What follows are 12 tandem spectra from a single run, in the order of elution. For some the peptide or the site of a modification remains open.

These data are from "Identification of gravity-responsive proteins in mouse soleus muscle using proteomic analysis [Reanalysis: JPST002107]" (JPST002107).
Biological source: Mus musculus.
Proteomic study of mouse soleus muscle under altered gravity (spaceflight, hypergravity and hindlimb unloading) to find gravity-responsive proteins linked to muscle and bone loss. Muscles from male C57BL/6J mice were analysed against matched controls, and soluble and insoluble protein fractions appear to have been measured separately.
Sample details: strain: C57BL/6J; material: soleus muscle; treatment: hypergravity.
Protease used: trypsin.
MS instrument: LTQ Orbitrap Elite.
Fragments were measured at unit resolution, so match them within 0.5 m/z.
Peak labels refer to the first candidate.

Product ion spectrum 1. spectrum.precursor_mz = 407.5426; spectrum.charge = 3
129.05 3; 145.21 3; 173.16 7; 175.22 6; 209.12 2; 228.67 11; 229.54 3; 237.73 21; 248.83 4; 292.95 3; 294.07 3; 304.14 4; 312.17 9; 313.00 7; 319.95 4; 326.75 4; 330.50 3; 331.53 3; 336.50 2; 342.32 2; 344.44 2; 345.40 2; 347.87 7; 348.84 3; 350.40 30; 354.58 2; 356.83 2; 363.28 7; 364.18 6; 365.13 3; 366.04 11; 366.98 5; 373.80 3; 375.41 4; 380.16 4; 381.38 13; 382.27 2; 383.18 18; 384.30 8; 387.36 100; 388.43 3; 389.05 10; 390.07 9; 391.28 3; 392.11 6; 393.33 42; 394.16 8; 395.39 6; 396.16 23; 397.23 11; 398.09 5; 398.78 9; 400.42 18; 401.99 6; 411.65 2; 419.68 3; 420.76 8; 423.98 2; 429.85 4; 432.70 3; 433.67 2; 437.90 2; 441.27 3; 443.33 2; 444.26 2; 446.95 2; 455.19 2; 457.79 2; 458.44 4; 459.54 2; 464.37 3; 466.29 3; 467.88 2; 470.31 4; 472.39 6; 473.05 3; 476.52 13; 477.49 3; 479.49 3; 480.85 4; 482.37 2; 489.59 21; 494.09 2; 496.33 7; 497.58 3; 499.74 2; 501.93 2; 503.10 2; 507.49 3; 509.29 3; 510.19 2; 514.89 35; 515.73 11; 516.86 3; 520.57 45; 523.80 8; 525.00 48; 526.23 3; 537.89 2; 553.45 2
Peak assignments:
312.17,y2+
383.18,y3+
496.33,y4+
489.59,y8++
525.00,y9++
350.40,y9+++
509.29,b4+
514.89,b9-H2O++
Best candidate: (carb)-EAHKSEIAHR - 85%
PTMs: carbamylation on the N-terminus

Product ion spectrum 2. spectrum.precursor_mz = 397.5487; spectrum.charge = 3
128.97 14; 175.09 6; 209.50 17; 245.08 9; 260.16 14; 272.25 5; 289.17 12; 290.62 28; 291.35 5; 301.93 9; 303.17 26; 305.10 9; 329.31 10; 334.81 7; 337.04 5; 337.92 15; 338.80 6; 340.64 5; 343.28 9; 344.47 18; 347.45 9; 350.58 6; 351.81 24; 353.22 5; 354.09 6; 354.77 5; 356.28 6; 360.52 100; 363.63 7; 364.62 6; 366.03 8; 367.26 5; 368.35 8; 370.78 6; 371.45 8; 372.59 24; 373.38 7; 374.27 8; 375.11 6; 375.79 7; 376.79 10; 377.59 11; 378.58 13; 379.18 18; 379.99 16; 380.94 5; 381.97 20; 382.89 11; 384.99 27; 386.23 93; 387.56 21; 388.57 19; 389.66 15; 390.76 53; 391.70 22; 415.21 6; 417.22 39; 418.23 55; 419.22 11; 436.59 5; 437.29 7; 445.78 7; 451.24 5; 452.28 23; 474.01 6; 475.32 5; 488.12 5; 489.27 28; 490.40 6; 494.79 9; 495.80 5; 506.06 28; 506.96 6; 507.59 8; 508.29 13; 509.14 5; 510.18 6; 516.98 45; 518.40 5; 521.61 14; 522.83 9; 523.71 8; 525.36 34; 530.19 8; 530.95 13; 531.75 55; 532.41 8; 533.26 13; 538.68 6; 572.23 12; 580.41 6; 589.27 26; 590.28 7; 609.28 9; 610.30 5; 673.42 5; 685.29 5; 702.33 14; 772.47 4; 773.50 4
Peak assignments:
175.09,y1+
303.17,y2+
418.23,y3+
489.27,y4+
531.75,y9++
289.17,b2+
475.32,b4+
589.27,b5+
702.33,b6+
351.81,b6++
419.22,y3+ iso1
490.40,y4+ iso1
590.28,b5+ iso1
Best candidate: KC(cam)SVNLAN(deam)KR - 95%
PTMs: carbamidomethylation on C2 and deamidation on N8

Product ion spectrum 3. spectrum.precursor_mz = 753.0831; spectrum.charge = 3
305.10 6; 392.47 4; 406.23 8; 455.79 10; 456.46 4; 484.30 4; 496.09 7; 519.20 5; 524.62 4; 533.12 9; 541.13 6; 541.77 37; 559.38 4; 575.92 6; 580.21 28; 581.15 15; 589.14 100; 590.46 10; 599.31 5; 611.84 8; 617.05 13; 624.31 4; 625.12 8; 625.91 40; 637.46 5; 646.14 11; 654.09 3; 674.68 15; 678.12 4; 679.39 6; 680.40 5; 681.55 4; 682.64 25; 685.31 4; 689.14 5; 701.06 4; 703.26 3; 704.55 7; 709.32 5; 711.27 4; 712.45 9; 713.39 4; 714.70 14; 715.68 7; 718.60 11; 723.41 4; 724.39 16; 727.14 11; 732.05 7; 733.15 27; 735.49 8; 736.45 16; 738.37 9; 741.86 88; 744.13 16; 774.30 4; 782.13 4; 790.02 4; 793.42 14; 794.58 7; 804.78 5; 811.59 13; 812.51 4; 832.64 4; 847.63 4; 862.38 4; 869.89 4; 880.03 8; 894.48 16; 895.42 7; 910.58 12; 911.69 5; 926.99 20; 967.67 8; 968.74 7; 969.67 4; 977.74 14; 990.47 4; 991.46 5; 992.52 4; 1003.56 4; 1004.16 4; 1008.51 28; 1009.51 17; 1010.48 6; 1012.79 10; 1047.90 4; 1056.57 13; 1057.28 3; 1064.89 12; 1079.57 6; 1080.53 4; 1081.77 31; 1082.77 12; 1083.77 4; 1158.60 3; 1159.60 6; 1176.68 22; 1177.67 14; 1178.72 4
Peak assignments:
406.23,y4+
679.39,y6+
793.42,y7+
894.48,y8+
1008.51,y9+
1079.57,y10+
1176.68,y11+
589.14,y11++
646.14,y12++
674.68,y13++
712.45,b6+
811.59,b7+
910.58,b8+
967.67,b9+
1081.77,b10+
541.77,b10++
682.64,b13++
733.15,b14++
790.02,b15++
926.99,b17++
990.47,y9-H2O+
991.46,y9-NH3+
1012.79,b19++ or y19-H2O++
713.39,b6+ iso1
812.51,b7+ iso1
895.42,y8+ iso1
911.69,b8+ iso1
992.52,y9-NH3+ iso1
1009.51,y9+ iso1
1080.53,y10+ iso1
1082.77,b10+ iso1
1177.67,y11+ iso1
Best candidate: KSVK(cam)VIVVGNPANTNC(cam)LTASK - 45%; alternatively (cam)-KSVKVIVVGNPANTNC(cam)LTASK - 15%; alternatively K(cam)SVKVIVVGNPANTNC(cam)LTASK - 10%

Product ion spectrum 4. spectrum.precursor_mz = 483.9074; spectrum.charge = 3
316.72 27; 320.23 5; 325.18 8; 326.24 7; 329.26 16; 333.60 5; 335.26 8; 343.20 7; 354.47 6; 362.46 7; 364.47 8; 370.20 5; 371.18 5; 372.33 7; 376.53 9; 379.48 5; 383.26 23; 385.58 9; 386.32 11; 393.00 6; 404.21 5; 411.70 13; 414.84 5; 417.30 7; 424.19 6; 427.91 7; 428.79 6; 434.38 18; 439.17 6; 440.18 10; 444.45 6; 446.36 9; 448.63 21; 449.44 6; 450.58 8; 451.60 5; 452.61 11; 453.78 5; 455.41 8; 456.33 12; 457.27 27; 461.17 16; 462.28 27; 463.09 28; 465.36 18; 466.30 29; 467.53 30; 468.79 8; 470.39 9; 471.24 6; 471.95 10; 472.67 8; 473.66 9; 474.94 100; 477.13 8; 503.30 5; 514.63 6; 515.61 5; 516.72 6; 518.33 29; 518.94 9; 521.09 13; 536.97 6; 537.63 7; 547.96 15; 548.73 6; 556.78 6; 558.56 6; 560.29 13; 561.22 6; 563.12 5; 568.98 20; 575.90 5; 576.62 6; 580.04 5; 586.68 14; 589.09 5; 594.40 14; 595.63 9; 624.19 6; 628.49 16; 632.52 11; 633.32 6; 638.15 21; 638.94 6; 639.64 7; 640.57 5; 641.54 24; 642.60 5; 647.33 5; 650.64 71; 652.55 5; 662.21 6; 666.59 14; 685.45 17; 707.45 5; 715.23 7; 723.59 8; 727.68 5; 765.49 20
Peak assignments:
666.59,y5+
765.49,y6+
685.45,b6+
Best candidate: DGDK(cam)LVVEC(cam)VMK - 10%; alternatively (cam)-DGDKLVVEC(cam)VMK - 10%; alternatively D(cam)GDKLVVEC(cam)VMK - 5%; alternatively DGD(cam)KLVVEC(cam)VMK - 5%

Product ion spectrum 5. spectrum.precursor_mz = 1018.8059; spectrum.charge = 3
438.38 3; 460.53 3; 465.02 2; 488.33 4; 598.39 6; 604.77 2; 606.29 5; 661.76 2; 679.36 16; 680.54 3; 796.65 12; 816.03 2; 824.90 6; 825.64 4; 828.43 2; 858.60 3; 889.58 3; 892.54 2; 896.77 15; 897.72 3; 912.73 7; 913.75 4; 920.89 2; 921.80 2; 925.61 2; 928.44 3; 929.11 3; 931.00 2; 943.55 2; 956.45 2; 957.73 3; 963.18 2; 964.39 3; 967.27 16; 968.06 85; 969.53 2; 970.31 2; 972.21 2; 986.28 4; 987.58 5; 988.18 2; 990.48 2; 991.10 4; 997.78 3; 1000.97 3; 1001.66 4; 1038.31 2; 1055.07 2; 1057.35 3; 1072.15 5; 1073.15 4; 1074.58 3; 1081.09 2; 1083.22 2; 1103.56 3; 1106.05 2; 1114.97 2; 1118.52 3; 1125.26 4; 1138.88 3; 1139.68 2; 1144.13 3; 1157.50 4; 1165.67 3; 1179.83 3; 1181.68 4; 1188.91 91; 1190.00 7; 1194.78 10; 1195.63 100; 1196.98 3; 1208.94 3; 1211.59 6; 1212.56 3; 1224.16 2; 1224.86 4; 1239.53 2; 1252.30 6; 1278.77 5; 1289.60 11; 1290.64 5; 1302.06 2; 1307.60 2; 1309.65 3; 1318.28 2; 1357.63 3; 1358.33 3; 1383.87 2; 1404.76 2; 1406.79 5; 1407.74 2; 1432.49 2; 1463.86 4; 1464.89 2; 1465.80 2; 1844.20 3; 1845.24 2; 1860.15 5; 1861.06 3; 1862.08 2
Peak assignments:
460.53,y4+
912.73,y10+
1195.63,y13+
796.65,y17++
991.10,y21++
1055.07,y22++
1188.91,y25++
1224.16,y26++
438.38,b5+
679.36,b8+
1074.58,b12+
1278.77,b14+
1406.79,b15+
1463.86,b16+
1860.15,b20+
1072.15,b23++
680.54,b8+ iso1
913.75,y10+ iso1
1407.74,b15+ iso1
1464.89,b16+ iso1
1861.06,b20+ iso1
Best candidate: GLP(ox)GPP(ox)GAP(ox)GPQGFQGPP(ox)GEPGEPGGSGPMGPR - 35%

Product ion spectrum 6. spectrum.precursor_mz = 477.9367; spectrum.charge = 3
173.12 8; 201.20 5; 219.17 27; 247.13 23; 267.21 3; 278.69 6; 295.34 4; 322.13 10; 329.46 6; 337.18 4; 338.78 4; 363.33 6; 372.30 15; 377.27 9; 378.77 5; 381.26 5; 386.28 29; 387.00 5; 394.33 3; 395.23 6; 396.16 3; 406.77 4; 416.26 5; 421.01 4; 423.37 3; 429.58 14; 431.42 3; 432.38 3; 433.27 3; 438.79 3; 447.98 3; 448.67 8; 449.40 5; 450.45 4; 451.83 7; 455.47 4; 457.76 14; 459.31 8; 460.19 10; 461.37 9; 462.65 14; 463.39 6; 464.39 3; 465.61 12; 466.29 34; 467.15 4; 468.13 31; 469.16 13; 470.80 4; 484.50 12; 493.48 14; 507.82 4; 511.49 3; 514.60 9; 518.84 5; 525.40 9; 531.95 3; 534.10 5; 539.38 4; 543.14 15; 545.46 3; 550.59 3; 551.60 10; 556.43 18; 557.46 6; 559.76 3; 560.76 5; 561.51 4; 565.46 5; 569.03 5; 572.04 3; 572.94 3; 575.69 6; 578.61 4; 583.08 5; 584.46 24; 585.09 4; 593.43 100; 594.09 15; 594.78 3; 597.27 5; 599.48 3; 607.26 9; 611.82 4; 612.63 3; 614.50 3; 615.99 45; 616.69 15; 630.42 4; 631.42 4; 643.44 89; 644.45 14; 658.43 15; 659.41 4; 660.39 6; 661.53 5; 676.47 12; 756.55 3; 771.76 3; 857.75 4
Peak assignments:
416.26,y4+
556.43,y6+
643.44,y7+
322.13,y7++
756.55,y8+
429.58,y9++
493.48,y10++
543.14,y11++
593.43,y12++
247.13,b2+
676.47,b6+
484.50,y10-H2O++
658.43,b6-H2O+
386.28,b7-H2O++
219.17,a2+
644.45,y7+ iso1
Best candidate: FVTVQTISGT(-h2o)GALR - 90%
PTMs: dehydration on T10

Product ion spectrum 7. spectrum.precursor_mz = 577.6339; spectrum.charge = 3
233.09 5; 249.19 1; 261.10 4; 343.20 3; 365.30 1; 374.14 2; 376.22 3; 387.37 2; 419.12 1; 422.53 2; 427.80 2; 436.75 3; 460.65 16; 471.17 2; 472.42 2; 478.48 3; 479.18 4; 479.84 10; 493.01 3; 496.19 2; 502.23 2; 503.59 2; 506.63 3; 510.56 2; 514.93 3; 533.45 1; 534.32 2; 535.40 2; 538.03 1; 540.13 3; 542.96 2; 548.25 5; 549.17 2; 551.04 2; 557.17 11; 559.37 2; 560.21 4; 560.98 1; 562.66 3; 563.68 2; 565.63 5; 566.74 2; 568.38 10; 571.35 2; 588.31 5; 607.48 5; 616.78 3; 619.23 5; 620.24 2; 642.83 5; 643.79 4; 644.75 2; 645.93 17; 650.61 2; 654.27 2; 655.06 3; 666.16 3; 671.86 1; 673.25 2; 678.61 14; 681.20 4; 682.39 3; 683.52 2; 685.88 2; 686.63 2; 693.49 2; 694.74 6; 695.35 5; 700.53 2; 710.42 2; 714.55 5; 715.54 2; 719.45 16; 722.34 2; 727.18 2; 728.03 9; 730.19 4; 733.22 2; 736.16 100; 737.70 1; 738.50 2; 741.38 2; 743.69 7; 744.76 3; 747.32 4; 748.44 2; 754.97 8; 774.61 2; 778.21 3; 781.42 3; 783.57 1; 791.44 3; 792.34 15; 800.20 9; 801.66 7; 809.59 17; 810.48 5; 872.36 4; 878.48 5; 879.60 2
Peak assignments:
619.23,y4+
747.32,y5+
678.61,y11++
736.16,y12++
809.59,y13++
261.10,b2+
376.22,b3+
557.17,b10++
620.24,y4+ iso1
Best candidate: IFDAAK(cam)APIQWEER - 70%

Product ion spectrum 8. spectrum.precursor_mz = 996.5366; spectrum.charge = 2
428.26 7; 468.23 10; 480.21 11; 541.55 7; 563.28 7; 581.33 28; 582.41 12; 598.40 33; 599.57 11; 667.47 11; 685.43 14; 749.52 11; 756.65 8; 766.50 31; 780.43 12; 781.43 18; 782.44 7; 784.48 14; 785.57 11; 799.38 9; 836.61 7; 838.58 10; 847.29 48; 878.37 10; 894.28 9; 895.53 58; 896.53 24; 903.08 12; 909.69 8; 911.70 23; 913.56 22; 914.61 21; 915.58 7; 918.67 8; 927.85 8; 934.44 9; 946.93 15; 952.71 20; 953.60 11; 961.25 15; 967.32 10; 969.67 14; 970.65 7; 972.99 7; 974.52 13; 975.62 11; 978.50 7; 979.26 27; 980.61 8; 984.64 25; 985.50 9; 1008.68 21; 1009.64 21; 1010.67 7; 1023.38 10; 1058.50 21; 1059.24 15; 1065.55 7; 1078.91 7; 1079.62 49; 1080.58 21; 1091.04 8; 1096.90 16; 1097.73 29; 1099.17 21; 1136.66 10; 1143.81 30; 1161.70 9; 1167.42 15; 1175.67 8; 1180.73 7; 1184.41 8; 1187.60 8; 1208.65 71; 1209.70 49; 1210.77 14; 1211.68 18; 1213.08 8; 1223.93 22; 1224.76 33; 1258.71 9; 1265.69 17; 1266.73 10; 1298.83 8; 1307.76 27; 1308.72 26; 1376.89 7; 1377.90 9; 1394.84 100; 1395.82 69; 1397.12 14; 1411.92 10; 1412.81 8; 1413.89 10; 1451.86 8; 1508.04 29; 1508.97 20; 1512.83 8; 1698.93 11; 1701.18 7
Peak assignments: none
Best candidate: unidentified

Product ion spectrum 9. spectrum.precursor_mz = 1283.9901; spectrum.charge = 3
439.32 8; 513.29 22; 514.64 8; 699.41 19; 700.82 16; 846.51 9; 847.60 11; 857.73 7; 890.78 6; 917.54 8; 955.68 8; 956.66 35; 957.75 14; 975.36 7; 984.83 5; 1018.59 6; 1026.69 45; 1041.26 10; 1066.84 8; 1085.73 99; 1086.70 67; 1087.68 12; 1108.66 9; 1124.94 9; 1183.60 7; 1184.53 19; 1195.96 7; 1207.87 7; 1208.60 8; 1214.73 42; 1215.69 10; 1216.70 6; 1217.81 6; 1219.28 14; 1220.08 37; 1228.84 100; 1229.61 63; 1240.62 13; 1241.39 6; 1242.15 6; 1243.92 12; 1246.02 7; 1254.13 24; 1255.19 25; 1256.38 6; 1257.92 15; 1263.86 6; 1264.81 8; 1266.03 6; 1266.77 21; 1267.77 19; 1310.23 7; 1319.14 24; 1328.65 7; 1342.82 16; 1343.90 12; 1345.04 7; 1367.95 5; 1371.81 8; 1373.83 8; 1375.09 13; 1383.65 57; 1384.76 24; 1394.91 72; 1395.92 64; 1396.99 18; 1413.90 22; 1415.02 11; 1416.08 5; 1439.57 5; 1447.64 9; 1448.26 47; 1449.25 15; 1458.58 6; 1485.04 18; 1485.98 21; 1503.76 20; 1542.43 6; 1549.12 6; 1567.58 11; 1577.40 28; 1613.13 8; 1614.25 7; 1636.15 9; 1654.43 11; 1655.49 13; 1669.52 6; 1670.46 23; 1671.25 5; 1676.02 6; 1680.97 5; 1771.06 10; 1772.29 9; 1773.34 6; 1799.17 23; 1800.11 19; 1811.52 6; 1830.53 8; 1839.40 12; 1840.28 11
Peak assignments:
699.41,y6+
846.51,y7+
917.54,y8+
1085.73,y10+
1214.73,y11+
1342.82,y12+
1413.90,y13+
1485.04,y14+
1771.06,y17+
1026.69,y20++
1228.84,y24++
1577.40,y31++
1654.43,y33++
1839.40,y36++
956.66,b9+
1266.77,b13+
1394.91,b14+
1799.17,b18+
1219.28,b25++
1383.65,b28++
1669.52,b33++
439.32,y4-NH3+
1567.58,b32-H2O++
957.75,b9+ iso1
1086.70,y10+ iso1
1215.69,y11+ iso1
1267.77,b13+ iso1
1343.90,y12+ iso1
1395.92,b14+ iso1
1415.02,y13+ iso1
1800.11,b18+ iso1
Best candidate: TATRLPGC(cam)VPAAAQPGSYPALSAQAAQEPAAFWGPLAR - 99%
PTMs: carbamidomethylation on C8

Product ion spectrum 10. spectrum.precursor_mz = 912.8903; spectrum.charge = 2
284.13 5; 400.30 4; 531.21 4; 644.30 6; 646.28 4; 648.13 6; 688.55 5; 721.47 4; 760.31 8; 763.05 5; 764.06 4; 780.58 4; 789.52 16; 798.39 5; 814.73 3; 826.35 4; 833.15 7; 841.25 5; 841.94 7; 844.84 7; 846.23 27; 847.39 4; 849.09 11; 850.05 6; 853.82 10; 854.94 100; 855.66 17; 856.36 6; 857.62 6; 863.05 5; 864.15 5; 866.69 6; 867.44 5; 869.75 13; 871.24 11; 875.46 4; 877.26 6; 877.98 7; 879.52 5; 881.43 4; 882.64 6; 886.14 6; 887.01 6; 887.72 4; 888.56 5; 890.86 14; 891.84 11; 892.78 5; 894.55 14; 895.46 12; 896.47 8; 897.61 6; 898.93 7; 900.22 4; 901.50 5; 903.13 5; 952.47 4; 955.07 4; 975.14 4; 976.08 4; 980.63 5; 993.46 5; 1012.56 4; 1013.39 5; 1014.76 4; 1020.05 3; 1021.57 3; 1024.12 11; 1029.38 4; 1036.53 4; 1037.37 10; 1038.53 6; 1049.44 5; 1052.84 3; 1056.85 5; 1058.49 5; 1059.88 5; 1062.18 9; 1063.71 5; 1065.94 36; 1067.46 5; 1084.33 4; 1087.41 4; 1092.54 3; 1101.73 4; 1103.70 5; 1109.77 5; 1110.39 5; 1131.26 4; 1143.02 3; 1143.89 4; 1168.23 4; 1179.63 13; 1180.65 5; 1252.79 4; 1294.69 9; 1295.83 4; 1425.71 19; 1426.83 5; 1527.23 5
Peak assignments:
400.30,y3+
531.21,y4+
646.28,y5+
760.31,y6+
881.43,b8+
952.47,b9+
1179.63,b11+
1294.69,b12+
1425.71,b13+
856.36,y7-NH3+
1180.65,b11+ iso1
1295.83,b12+ iso1
1426.83,b13+ iso1
Best candidate: AISDELDHALNDMTS(ph)I - 75%; alternatively AISDELDHALNDMT(ph)SI - 25%

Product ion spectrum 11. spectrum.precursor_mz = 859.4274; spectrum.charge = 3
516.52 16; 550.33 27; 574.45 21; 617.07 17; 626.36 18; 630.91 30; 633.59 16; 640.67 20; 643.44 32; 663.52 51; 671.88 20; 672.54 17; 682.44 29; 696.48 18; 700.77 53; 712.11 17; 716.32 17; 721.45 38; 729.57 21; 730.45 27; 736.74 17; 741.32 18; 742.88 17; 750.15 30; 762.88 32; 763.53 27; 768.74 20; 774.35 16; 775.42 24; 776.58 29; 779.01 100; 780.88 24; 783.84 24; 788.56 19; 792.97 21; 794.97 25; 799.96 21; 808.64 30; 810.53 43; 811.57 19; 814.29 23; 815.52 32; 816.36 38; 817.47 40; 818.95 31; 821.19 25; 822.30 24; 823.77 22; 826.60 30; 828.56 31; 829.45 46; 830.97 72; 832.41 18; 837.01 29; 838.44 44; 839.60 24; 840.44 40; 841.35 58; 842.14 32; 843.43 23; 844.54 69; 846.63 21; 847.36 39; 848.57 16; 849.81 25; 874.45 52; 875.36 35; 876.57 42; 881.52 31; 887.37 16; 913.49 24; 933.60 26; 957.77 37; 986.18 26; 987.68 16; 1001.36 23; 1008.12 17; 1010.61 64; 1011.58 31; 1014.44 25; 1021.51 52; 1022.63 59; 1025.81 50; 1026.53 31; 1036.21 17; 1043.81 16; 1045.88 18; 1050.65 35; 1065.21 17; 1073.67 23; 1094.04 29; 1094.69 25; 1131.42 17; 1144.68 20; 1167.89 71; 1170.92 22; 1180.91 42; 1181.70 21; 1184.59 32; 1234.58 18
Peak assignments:
550.33,y4+
663.52,y5+
810.53,y6+
881.52,y7+
1010.61,y8+
671.88,y10++
729.57,y11++
1050.65,y16++
1094.04,y17++
1167.89,y18++
779.01,y18+++
1234.58,b10+
957.77,b15++
811.57,y6+ iso1
1011.58,y8+ iso1
Best candidate: IEFSKEQQEDFK(cam)EAFLLFDR - 30%; alternatively IEFSKE(cam)QQEDFKEAFLLFDR - 15%; alternatively IEFSK(cam)EQQEDFKEAFLLFDR - 15%; alternatively IEFSKEQQE(cam)DFKEAFLLFDR - 5%

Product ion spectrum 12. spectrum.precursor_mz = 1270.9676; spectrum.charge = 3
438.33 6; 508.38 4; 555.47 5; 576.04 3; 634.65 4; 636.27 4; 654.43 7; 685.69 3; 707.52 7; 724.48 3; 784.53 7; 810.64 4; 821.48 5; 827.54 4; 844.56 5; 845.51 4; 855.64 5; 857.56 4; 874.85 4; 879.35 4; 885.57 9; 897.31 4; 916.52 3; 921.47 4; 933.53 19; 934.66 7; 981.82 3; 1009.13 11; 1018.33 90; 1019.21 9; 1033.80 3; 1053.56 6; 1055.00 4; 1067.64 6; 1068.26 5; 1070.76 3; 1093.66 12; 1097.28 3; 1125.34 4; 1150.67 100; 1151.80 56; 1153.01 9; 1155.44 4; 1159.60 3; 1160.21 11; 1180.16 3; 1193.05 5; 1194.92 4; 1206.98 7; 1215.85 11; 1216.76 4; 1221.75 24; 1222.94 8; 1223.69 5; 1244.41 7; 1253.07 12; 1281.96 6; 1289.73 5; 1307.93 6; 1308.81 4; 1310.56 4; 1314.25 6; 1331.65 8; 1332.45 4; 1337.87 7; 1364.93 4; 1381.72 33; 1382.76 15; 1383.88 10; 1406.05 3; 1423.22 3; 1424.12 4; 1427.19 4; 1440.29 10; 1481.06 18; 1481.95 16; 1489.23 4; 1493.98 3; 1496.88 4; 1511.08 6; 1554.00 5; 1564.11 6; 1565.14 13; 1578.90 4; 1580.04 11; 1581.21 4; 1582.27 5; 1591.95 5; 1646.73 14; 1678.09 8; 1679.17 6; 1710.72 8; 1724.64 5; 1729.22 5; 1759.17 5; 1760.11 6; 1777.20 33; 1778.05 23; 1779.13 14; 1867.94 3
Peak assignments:
508.38,y4+
784.53,y6+
855.64,y7+
1053.56,y9+
1150.67,y10+
1221.75,y11+
1381.72,y12+
1481.06,y13+
1580.04,y14+
1018.33,y19++
1067.64,y20++
1160.21,y22++
1253.07,y24++
707.52,b6+
933.53,b8+
1093.66,b9+
1307.93,b11+
1678.09,b15+
1777.20,b16+
1215.85,b23++
1331.65,b25++
1009.13,y19-H2O++
1289.73,b11-H2O+
934.66,b8+ iso1
1151.80,y10+ iso1
1222.94,y11+ iso1
1308.81,b11+ iso1
1382.76,y12+ iso1
1481.95,y13+ iso1
1581.21,y14+ iso1
1679.17,b15+ iso1
Best candidate: KKC(triox)LGELIC(cam)TLNAANVPAGTEVVC(cam)APPTAYIDFAR - 60%